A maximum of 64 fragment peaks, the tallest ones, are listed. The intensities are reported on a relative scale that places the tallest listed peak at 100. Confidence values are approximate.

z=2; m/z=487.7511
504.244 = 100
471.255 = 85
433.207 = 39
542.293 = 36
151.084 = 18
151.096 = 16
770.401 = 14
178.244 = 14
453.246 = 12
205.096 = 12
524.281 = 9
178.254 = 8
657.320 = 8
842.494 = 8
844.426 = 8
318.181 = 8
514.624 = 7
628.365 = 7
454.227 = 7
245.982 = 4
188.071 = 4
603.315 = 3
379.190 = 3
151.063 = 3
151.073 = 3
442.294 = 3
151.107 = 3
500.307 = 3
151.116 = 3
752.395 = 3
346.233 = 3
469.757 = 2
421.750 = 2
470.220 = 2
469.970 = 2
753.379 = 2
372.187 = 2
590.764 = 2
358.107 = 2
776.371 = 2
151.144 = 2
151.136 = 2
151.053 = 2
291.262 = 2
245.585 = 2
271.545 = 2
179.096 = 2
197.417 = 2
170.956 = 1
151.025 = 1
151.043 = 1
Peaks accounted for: 205.096 (y1); 318.181 (y2); 433.207 (y3); 504.244 (y4); 603.315 (y5); 372.187 (b4); 471.255 (b5); 542.293 (b6); 657.320 (b7); 770.401 (b8); 453.246 (b5-H2O); 454.227 (b5-NH3); 524.281 (b6-H2O); 752.395 (b8-H2O); 753.379 (b8-NH3)
Best candidate: ASVNVADLW (99%)
Modified residues: none; Chemical formula: C44H67N11O14; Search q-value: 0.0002; Protein match: Poly [ADP-ribose] polymerase tankyrase-1 (TNKS, O95271); Residues: 741-749; Species: Homo sapiens; Observed mass: 973.488 Da; Residues whose order the peaks leave open: A1-N4

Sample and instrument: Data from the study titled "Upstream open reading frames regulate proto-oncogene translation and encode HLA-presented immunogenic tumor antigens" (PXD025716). This one is from Homo sapiens. The sample: material: CD34-enriched hematopoietic progenitor cells from mobilized blood; clinical group: benign (no hematological malignancy); extract: HLA class I peptides (W6/32 immunoaffinity); method: nano-LC-MS/MS, Orbitrap Fusion Lumos, CID, positive. Keep in mind that nobody digested this sample with a protease before measuring it. Fragmentation | CID.